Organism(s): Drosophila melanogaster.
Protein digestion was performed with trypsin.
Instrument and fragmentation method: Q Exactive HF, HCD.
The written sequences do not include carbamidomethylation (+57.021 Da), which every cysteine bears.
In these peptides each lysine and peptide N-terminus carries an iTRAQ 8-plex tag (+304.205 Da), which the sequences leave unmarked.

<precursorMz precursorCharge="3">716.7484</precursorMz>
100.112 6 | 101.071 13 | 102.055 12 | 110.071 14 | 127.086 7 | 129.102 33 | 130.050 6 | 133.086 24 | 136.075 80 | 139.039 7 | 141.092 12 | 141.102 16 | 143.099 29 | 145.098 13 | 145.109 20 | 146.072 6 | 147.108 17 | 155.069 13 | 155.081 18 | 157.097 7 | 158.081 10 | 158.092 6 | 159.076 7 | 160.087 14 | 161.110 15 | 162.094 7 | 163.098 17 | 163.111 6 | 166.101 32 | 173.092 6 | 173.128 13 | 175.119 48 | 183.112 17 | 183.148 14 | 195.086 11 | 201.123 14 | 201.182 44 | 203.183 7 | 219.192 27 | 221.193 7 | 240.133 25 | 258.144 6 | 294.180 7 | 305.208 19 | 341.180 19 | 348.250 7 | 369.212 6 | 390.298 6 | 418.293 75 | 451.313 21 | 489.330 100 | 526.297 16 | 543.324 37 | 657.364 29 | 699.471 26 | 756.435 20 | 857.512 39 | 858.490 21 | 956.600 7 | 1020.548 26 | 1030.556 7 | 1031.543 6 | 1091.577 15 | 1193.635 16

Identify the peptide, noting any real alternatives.
  LAPITGVTAYTVNPGITR (prob. 99%)

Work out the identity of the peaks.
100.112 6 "n/a" | 101.071 13 "n/a" | 102.055 12 "n/a" | 110.071 14 "n/a" | 127.086 7 "n/a" | 129.102 33 "n/a" | 130.050 6 "n/a" | 133.086 24 "n/a" | 136.075 80 "Y immonium" | 139.039 7 "n/a" | 141.092 12 "n/a" | 141.102 16 "n/a" | 143.099 29 "n/a" | 145.098 13 "n/a" | 145.109 20 "n/a" | 146.072 6 "n/a" | 147.108 17 "n/a" | 155.069 13 "n/a" | 155.081 18 "n/a" | 157.097 7 "n/a" | 158.081 10 "n/a" | 158.092 6 "y1-NH3" | 159.076 7 "n/a" | 160.087 14 "n/a" | 161.110 15 "n/a" | 162.094 7 "n/a" | 163.098 17 "n/a" | 163.111 6 "n/a" | 166.101 32 "n/a" | 173.092 6 "n/a" | 173.128 13 "n/a" | 175.119 48 "y1" | 183.112 17 "n/a" | 183.148 14 "n/a" | 195.086 11 "n/a" | 201.123 14 "n/a" | 201.182 44 "n/a" | 203.183 7 "n/a" | 219.192 27 "n/a" | 221.193 7 "n/a" | 240.133 25 "internal-TGV-H2O" | 258.144 6 "internal-TGV" | 294.180 7 "n/a" | 305.208 19 "n/a" | 341.180 19 "n/a" | 348.250 7 "n/a" | 369.212 6 "internal-PITG" | 390.298 6 "a1" | 418.293 75 "b1" | 451.313 21 "n/a" | 489.330 100 "b2" | 526.297 16 "y5-NH3" | 543.324 37 "y5" | 657.364 29 "y6" | 699.471 26 "b4" | 756.435 20 "y7" | 857.512 39 "n/a" | 858.490 21 "n/a" | 956.600 7 "b7" | 1020.548 26 "y9" | 1030.556 7 "n/a" | 1031.543 6 "n/a" | 1091.577 15 "y10" | 1193.635 16 "n/a"

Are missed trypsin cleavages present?
Zero.

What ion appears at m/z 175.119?
At m/z 175.119: y1, corresponding to the last residue (R), charge 1+.

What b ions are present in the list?
b1, b2, b4 and b7.